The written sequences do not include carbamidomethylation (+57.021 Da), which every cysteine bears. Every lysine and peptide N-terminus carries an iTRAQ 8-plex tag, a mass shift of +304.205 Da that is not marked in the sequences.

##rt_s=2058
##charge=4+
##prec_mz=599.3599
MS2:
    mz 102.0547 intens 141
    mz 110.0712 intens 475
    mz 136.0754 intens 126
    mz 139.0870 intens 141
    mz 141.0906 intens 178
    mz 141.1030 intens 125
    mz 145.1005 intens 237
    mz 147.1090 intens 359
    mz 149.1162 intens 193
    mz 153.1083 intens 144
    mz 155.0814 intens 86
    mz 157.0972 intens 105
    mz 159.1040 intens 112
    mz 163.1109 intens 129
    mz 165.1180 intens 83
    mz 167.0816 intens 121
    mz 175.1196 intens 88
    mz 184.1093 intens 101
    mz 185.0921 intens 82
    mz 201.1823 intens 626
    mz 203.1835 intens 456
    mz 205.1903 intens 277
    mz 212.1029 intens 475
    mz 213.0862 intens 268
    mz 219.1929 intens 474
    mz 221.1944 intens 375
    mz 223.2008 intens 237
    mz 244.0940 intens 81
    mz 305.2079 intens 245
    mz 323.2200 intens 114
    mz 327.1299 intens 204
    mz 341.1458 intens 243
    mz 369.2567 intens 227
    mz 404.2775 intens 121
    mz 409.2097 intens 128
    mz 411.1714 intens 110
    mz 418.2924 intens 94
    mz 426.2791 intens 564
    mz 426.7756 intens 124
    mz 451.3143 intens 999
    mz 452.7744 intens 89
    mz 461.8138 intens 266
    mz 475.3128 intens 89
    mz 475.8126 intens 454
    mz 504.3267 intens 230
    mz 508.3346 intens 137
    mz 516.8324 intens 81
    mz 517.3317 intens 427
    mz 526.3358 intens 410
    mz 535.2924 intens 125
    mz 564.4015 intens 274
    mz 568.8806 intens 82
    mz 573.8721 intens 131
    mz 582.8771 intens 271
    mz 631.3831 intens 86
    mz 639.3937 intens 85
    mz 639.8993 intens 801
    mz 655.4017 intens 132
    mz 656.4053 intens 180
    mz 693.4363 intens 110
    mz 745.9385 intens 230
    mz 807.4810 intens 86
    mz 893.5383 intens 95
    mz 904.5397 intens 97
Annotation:
  451.3143 y1+
  564.4015 y2+
  693.4363 y3+
  807.4810 y4+
  904.5397 y5+
  452.7744 y5++
  369.2567 b1++
  426.2791 b2++
  475.8126 b3++
  526.3358 b4++
  582.8771 b5++
  639.8993 b6++
  745.9385 b8++
  517.3317 b4-H2O++
  573.8721 b5-H2O++
  631.3831 b6-NH3++
  327.1299 int. NPD
  341.1458 int. PNE
  102.0547 immonium E
  305.2079 intact tag
Leading candidate: KNVTLNPDPNEIK [99%]
Modified residues: only the fixed ones
Elemental formula: C85[13C]21H180N27[15N]3O31
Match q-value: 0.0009
Observed mass: 2393.410 Da
Order taken from the database: P7-D8

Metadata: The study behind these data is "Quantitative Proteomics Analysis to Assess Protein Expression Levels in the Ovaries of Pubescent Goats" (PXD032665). Derived from Capra hircus. The sample: strain: Anhui white goat; material: ovary; itraq mix: prepubertal and pubertal ovaries. Protein digestion was performed with trypsin. Source instrument: Q Exactive HF.